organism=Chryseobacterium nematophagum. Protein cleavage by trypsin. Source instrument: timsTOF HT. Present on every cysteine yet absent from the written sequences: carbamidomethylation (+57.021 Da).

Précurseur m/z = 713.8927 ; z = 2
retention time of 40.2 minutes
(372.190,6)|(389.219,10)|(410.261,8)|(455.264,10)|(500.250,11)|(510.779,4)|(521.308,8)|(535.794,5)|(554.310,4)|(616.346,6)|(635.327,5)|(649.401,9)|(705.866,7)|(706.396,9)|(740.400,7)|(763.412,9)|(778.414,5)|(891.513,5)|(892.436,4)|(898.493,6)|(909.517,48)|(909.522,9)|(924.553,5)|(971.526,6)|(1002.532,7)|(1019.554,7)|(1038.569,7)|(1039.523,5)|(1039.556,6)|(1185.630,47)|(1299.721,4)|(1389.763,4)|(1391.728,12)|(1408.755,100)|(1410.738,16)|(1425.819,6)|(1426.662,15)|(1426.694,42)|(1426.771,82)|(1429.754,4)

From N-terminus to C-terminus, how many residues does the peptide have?
Length: 11 residues.

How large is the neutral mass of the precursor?
M = (m/z − 1.00728) × 2 = 1425.771 Da.

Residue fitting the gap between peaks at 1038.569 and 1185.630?
Between the peaks lies a gap of 147.061, matching phenylalanine (F), for which the residue mass is 147.068.

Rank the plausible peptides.
QIFEPYKINFK
Match confidence: very high

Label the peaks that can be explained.
372.19: b3-NH3
389.22: b3
455.26: y7²⁺
500.25: b4-H2O
510.78: y8-H2O²⁺
521.31: y4
616.35: int(PYKIN)
649.40: y5
763.41: int(PYKINF)
909.52: y7
1002.53: b8-NH3
1019.55: b8
1038.57: y8
1185.63: y9
1426.77: parent

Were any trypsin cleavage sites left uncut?
1: after K7.